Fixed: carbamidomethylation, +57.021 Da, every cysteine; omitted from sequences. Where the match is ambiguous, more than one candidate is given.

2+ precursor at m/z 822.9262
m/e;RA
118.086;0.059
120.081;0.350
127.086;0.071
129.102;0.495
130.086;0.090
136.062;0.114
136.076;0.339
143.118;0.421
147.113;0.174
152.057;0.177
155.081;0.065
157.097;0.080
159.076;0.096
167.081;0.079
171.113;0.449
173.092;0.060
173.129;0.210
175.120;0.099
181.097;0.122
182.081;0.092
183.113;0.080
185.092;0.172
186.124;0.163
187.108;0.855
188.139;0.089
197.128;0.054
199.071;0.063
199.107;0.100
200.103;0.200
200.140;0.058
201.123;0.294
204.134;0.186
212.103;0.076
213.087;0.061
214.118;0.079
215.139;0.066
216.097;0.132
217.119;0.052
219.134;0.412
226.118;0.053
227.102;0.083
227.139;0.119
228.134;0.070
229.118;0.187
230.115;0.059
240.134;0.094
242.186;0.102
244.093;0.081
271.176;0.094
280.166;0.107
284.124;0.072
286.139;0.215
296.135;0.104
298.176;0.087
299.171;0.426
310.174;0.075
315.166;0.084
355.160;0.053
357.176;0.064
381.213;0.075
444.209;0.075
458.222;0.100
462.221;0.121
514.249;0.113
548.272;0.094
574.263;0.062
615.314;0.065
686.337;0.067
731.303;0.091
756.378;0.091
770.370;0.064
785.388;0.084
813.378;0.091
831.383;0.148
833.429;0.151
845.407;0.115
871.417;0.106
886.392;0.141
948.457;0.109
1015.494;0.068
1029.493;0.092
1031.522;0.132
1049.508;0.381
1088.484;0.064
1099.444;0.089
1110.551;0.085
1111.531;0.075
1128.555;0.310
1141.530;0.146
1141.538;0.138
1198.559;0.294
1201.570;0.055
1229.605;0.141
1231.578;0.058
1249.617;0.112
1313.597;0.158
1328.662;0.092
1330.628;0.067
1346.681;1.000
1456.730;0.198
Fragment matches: y1+ +V at 118.086 | y2+ +T at 219.134 | y8+ at 833.429 | y9+ +D at 948.457 | y10+ +T at 1049.508 | y12+ +SI at 1249.617 | y13+ +P at 1346.681 | b2+ +VA at 171.113 | b3+ +Q at 299.171 | y2-H2O+ at 201.123 | y13-H2O+ at 1328.662 | y14-H2O+ at 1456.730 | a2+ at 143.118 | a3+ at 271.176 | int. PSI-H2O at 280.166 | int. PSI at 298.176 | int. ITDN at 444.209 | int. PSITD at 514.249
Likeliest peptide: VAQPSITDNKDGTVTV
Probability: 99%
Matched intensity: 31%
Protein: Filamin-A (Flna, Q8BTM8)
Position in protein: 1815-1830
Observed mass: 1643.838 Da
Termini: one end was not made by the enzyme
Residues the ladder does not order: V1-A2, S5-I6, N9-V14

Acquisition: The material is from Mus musculus. Sample details: strain: NOD; material: pancreatic islets. enzyme=trypsin. Spectra were acquired on timsTOF. Processing: isotope clusters collapsed and converted to charge 1; other peaks left as measured.